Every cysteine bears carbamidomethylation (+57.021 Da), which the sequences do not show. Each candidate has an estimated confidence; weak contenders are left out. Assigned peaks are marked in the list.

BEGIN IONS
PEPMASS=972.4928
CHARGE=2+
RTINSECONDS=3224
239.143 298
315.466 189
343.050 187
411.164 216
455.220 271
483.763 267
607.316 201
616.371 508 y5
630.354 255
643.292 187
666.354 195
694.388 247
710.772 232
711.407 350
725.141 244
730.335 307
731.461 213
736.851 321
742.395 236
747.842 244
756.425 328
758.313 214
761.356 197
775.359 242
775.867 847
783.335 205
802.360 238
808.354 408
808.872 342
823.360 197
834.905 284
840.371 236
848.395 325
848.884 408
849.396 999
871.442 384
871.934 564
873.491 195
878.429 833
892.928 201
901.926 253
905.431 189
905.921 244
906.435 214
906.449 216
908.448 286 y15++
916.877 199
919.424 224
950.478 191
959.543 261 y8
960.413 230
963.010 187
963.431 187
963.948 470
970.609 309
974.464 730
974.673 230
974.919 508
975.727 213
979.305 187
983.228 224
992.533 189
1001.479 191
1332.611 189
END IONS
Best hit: KQEQEDNLTEITNLLR
ID confidence: 60%
Neutral mass: 1942.971 Da

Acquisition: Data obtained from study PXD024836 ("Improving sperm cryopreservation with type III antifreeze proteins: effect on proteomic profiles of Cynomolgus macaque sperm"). Experimental condition: organism: Macaca fascicularis; material: sperm. Cleaved with trypsin. Acquired on timsTOF Pro.